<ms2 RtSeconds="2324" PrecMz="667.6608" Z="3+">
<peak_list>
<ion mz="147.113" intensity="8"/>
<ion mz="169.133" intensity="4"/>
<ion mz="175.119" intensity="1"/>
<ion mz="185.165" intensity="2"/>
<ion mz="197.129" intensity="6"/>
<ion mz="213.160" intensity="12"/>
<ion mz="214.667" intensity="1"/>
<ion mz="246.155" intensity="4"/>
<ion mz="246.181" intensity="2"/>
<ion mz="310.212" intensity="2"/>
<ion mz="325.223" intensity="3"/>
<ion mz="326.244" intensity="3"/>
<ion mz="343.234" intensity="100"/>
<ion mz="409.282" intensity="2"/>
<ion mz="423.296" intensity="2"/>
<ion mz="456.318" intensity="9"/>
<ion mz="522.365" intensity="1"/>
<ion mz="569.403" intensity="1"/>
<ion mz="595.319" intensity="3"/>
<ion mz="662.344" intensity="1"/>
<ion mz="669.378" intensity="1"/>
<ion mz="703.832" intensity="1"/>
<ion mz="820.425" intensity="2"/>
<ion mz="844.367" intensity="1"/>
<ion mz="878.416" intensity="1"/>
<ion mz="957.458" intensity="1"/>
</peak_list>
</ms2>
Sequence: (-17.03)-QIVRDPGAHSLGHMGTDAR
Posterior probability: 90%
PTMs: cyclisation to pyroglutamate on the N-terminus
Formula: C83H133N29O27S
Precursor error: -2.0 ppm
Matched intensity: 12%
Bond coverage: 6 of 18
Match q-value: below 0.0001
Organism: Mus musculus
Neutral mass: 1999.961 Da
Fragment annotation:
175.119	y1
197.129	a2
246.155	y2
595.319	b5
703.832	y14^2
820.425	b8
844.367	y8
878.416	b17^2
957.458	y9

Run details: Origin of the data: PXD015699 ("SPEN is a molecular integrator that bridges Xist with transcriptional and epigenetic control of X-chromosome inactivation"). This sample is of Mus musculus origin. Experimental condition: material: nuclear extract; extract: GFP-trap immunoprecipitate. Proteins were digested with trypsin. Mass spectrometer Q Exactive HF-X, fragmentation HCD.